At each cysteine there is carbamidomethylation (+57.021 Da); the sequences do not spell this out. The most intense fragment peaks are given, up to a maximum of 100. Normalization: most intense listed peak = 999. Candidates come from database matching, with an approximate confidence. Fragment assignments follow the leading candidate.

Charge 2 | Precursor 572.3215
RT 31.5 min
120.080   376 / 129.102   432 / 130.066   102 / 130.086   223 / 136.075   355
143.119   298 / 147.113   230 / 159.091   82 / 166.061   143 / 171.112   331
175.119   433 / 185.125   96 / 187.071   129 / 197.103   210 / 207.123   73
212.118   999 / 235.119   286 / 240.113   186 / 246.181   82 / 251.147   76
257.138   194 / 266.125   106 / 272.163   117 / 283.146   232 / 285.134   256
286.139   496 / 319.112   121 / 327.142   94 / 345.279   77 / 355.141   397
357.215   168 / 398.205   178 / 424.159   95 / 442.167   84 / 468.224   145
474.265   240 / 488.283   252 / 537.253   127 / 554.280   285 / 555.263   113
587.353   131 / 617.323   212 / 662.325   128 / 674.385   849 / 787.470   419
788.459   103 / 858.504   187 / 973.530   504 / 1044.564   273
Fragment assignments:
m/z 175.119: y1
m/z 474.265: y4
m/z 587.353: y5
m/z 674.385: y6
m/z 787.470: y7
m/z 858.504: y8
m/z 973.530: y9
m/z 1044.564: y10
m/z 171.112: b2
m/z 286.139: b3
m/z 143.119: a2
Best hit: VADALSLAVER - 0.99
Monoisotopic mass: 1142.6295 Da
Share of listed intensity explained: 35%
Bonds covered: 8 of 10
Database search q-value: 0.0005
Precursor neutral mass: 1142.628 Da
Stretches of unproven order: A8-E10

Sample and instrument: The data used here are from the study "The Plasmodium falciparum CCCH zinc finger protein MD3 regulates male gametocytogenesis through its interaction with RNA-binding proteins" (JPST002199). Experimental condition: organism: Plasmodium falciparum. The proteins had been digested by trypsin. The fragments were produced by HCD.